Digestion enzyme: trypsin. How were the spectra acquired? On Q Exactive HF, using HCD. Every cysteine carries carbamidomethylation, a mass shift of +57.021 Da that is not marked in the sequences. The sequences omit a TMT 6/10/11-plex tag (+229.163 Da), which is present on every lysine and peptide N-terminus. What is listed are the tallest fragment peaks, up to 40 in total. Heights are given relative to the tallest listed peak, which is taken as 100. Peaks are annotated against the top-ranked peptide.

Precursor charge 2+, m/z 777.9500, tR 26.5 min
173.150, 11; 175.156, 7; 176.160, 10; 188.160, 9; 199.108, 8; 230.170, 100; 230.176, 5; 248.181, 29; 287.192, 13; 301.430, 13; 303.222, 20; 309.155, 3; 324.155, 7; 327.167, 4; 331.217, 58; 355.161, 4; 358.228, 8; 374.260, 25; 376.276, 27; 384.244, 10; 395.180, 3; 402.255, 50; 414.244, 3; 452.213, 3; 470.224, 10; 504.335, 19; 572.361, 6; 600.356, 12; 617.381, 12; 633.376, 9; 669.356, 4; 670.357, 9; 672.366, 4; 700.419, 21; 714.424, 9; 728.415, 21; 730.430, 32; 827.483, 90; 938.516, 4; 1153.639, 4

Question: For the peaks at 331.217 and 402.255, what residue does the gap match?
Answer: Gap 71.038: alanine (A), residue mass 71.037.

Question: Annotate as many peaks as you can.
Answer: y1 +K (376.276) | y2 +Q (504.335) | y3 +E (633.376) | y4 +P (730.430) | y5 +P (827.483) | y5 2+ (414.244) | y8 +PTQ (1153.639) | b1 +T (331.217) | b2 +A (402.255) | b4 +PT (600.356) | b5 +Q (728.415) | y6-NH3 (938.516) | b2-H2O (384.244) | a1 (303.222) | a2 (374.260) | a4 (572.361) | a5 (700.419) | int PT (199.108) | int PTQ-H2O (309.155) | int PPE (324.155) | int PTQ (327.167) | int PEQ (355.161) | int QPPE (452.213) | cleaved tag (230.170)

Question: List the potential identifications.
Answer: TAPTQPPEQK (confidence 99%)